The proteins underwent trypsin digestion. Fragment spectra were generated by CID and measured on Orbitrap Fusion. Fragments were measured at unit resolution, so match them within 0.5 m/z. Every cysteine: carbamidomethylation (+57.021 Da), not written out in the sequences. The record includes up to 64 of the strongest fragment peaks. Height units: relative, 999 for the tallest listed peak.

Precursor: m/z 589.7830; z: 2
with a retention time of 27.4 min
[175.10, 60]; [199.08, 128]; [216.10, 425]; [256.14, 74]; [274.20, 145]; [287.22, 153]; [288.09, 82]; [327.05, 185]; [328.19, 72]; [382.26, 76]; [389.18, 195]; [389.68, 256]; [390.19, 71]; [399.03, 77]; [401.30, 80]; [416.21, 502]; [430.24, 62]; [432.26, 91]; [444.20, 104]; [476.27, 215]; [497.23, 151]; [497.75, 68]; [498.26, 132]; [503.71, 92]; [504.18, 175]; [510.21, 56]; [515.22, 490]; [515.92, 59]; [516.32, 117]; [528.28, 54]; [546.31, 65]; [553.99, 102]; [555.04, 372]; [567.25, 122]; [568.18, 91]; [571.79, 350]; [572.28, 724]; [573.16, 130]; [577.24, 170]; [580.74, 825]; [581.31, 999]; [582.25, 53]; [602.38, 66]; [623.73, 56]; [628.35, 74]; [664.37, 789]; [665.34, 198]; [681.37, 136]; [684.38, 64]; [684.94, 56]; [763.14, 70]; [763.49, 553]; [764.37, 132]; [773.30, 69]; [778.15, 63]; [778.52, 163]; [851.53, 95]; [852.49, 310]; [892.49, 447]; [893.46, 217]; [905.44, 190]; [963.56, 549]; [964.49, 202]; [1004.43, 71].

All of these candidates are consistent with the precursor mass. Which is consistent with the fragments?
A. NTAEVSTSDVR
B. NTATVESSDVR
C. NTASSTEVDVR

Candidate A. Matched ions (b and y): 17 for A, 10 for B and 9 for C.

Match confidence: 99%
What each peak is:
y1 175.10
y2 274.20
y3 389.18
y4 476.27
y5 577.24
y6 664.37
y7 763.49
y7++ 382.26
y8 892.49
y9 963.56
b2 216.10
b3 287.22
b4 416.21
b5 515.22
b6 602.38
b9 905.44
b10 1004.43
y2-H2O 256.14
b2-NH3 199.08
b5-H2O 497.23
b8-NH3 773.30
parent-H2O++ 580.74
y6 isotope 665.34
y7 isotope 764.37
y8 isotope 893.46
y9 isotope 964.49